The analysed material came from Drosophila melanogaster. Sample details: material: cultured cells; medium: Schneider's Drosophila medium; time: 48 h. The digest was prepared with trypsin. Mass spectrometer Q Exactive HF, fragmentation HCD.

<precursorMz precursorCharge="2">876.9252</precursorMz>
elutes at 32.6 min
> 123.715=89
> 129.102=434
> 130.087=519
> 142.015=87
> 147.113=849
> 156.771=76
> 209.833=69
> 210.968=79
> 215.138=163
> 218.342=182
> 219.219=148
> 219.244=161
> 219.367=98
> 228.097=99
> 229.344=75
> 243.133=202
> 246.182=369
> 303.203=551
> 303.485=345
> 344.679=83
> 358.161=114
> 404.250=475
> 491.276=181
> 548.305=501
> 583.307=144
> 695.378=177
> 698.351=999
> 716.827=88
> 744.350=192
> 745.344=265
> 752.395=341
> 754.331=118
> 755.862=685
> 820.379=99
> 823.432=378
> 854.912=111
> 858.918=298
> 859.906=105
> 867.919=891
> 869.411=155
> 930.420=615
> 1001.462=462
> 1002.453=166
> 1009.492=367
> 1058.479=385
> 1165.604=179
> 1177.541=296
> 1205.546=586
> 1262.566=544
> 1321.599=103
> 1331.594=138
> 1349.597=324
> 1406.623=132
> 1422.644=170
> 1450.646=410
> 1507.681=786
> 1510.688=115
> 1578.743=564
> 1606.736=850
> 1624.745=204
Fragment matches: y1 +K = 147.113 | y2 +V = 246.182 | y3 +G = 303.203 | y4 +T = 404.250 | y5 +S = 491.276 | y6 +G = 548.305 | y7 +F = 695.378 | y8 +G = 752.395 | y9 +A = 823.432 | y11 +GE = 1009.492 | y12 +R = 1165.604 | y12²⁺ = 583.307 | y14²⁺ +TE = 698.351 | y15²⁺ +D = 755.862 | y16²⁺ +E = 820.379 | b2 +LE = 243.133 | b3 +D = 358.161 | b6 +TER = 744.350 | b8 +GE = 930.420 | b9 +A = 1001.462 | b10 +G = 1058.479 | b11 +F = 1205.546 | b12 +G = 1262.566 | b13 +S = 1349.597 | b14 +T = 1450.646 | b15 +G = 1507.681 | b15²⁺ = 754.331 | b16 +V = 1606.736 | y1-H2O = 129.102 | y1-NH3 = 130.087 | b13-H2O = 1331.594 | b14-H2O²⁺ = 716.827 | b15-H2O²⁺ = 745.344 | a2 = 215.138 | a13 = 1321.599 | a14 = 1422.644 | a16 = 1578.743 | p-H2O²⁺ = 867.919
Rank 1: LEDTERGEAGFGSTGVK 99%
Modifications: none; Chemical formula: C73H117N21O29; Calculated monoisotopic mass: 1751.8326 Da; Mass error: +1.8 ppm; Bonds covered: 14 of 16; Protein match: Deoxyuridine 5'-triphosphate nucleotidohydrolase (dUTPase, Q9V3I1); Position in protein: 144-160; Protein's organism: Drosophila melanogaster